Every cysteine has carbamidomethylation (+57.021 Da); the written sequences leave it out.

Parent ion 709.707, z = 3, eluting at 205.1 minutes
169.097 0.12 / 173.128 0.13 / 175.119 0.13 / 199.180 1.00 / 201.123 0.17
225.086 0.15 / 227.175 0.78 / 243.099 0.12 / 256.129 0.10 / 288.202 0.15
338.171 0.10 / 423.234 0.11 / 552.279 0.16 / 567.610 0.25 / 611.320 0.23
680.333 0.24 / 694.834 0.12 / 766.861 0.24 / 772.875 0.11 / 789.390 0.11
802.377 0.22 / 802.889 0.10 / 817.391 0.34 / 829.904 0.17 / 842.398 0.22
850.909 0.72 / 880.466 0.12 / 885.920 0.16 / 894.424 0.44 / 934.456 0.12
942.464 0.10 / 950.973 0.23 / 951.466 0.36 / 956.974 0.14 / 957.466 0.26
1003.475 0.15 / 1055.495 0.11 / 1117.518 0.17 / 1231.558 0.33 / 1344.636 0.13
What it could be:
* LIISPASTLNNWHQEFTR - 99%
Modified residues: none
Share of listed intensity explained: 70%
Protein: Chromatin-remodeling ATPase INO80 (INO80, Q9ULG1)
Position in protein: 571-588
Organism: Homo sapiens
Peak annotations:
169.097 0.12 int. PA / 173.128 0.13 int. IS-CO / 175.119 0.13 y1 / 199.180 1.00 a2 / 201.123 0.17 int. IS
225.086 0.15 ? / 227.175 0.78 b2 / 243.099 0.12 ? / 256.129 0.10 int. SPA / 288.202 0.15 ?
338.171 0.10 ? / 423.234 0.11 y3 / 552.279 0.16 y4 / 567.610 0.25 ? / 611.320 0.23 ?
680.333 0.24 y5 / 694.834 0.12 ? / 766.861 0.24 y12^2 / 772.875 0.11 ? / 789.390 0.11 ?
802.377 0.22 y13^2 / 802.889 0.10 ? / 817.391 0.34 y6 / 829.904 0.17 ? / 842.398 0.22 y14-NH3^2
850.909 0.72 y14^2 / 880.466 0.12 ? / 885.920 0.16 y15-NH3^2 / 894.424 0.44 y15^2 / 934.456 0.12 ?
942.464 0.10 y16-NH3^2 / 950.973 0.23 y16^2 / 951.466 0.36 ? / 956.974 0.14 ? / 957.466 0.26 ?
1003.475 0.15 y7 / 1055.495 0.11 ? / 1117.518 0.17 y8 / 1231.558 0.33 y9 / 1344.636 0.13 y10

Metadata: Species sampled: Homo sapiens. Recorded for this sample: material: peripheral blood mononuclear cell nuclear extract; treatment: none (nuclear proteome); extract: nuclear extract, FASP digest; method: label-free, SAX fractionation; fraction: SAX pH 6. Fragmentation type: HCD.